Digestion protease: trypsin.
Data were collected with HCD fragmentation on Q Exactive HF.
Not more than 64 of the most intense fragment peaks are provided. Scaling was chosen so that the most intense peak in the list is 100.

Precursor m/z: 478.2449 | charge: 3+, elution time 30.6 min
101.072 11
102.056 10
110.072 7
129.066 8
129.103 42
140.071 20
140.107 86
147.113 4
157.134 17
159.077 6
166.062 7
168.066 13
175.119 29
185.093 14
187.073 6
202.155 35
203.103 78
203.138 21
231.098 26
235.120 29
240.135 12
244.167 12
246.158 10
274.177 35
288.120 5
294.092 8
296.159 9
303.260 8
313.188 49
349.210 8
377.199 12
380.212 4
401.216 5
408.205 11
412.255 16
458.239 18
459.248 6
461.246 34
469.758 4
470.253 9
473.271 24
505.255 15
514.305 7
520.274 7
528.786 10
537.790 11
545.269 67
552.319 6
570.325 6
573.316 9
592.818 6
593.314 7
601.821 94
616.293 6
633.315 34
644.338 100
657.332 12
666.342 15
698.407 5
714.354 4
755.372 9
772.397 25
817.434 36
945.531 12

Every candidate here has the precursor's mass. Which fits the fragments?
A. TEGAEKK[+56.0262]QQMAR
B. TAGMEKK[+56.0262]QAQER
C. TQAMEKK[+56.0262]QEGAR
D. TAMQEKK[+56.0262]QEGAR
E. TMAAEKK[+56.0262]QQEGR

(A)

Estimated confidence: good
Annotated peaks: imm(Q) 101.072, imm(E) 102.056, y(1) 175.119, a(2) 203.103, b(2) 231.098, y(2) 246.158, b(3) 288.120, y(3) 377.199, y(7)²⁺ 473.271, y(4) 505.255, y(8)-H2O²⁺ 528.786, y(8)²⁺ 537.790, internal EKK[+56.0262]Q 570.325, y(9)²⁺ 573.316, y(10)-H2O²⁺ 592.818, y(10)-NH3²⁺ 593.314, y(10)²⁺ 601.821, b(6) 616.293, y(5) 633.315, y(11)-H2O²⁺ 657.332, y(11)²⁺ 666.342, y(6) 817.434, y(7) 945.531